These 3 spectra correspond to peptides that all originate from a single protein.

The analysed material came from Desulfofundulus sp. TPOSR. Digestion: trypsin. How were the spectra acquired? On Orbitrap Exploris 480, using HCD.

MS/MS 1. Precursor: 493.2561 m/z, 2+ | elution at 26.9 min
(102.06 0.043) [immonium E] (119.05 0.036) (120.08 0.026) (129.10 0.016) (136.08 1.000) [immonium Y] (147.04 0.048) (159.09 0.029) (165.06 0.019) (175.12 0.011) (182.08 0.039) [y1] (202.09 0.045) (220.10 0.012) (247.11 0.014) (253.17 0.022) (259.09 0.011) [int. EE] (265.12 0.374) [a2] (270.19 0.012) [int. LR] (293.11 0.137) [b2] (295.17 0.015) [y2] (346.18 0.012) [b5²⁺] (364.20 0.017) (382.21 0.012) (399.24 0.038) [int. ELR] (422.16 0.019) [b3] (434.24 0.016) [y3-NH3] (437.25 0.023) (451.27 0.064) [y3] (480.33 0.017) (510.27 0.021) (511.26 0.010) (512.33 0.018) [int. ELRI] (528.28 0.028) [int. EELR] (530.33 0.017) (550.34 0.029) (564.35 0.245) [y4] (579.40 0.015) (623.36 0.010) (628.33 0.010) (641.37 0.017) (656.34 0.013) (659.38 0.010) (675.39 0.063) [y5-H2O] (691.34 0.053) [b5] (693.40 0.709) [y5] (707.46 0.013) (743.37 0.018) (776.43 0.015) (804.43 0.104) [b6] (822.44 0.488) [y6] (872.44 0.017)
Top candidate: YEELRIY
Match confidence: high, 99%

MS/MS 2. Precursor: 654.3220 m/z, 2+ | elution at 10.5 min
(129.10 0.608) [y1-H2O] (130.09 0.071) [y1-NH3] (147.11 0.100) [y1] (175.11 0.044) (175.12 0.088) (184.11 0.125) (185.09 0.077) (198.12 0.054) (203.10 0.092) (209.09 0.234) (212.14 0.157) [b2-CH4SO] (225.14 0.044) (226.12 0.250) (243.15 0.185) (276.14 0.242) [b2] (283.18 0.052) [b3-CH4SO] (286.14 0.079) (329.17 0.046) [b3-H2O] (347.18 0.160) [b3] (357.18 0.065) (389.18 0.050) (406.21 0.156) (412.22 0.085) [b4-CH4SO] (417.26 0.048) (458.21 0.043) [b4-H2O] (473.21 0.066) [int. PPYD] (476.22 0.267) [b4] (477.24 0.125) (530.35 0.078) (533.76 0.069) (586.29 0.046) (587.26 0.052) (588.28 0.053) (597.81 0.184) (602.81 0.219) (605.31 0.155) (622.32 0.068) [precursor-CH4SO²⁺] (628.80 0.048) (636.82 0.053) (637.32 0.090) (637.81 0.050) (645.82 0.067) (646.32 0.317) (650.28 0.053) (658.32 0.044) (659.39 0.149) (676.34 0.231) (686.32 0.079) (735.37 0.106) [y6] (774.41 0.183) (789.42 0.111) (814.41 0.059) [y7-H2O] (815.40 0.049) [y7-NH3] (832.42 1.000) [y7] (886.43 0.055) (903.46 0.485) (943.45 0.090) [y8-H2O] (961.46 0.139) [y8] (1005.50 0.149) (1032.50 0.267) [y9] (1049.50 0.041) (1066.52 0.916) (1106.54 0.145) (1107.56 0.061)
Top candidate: M[Oxidation]KAEPPYDNVK
Match confidence: high, 99%

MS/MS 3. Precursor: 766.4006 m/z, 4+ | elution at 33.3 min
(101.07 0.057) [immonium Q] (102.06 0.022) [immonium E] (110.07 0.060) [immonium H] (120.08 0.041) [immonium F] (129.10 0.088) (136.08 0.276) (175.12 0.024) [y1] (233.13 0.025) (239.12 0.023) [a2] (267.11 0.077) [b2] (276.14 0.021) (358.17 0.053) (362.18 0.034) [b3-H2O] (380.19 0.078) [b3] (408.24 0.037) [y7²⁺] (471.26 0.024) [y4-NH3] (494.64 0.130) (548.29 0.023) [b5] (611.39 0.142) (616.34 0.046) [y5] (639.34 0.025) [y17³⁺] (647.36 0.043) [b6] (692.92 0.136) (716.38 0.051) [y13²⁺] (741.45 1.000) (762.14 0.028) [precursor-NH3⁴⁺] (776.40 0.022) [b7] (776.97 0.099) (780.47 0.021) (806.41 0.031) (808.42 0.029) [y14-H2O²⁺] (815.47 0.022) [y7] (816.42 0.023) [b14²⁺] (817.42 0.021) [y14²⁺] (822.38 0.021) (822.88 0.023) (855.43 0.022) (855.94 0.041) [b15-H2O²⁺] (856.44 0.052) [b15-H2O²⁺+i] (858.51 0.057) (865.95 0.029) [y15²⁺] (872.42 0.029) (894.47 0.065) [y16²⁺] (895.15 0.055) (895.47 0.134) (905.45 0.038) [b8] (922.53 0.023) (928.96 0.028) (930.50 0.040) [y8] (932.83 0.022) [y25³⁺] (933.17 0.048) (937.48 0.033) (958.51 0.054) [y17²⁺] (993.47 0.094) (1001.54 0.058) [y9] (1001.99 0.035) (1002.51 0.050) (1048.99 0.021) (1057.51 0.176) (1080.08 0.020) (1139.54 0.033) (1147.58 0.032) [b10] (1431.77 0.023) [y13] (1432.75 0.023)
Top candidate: HEIPAVEELEKGPW[Oxidation]PSFVADAKQEALR
Match confidence: fairly high, 85%

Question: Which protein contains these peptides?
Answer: Dissimilatory sulfite reductase alpha subunit (SAMN02745219_00872, A0A1M6D9M2, Desulfofundulus thermosubterraneus).

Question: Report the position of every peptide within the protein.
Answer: YEELRIY (13-19), HEIPAVEELEKGPWPSFVADAKQEALR (39-65), MKAEPPYDNVK (383-393).

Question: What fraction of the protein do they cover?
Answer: The peptides cover 45 of the 471 residues, i.e. 10%.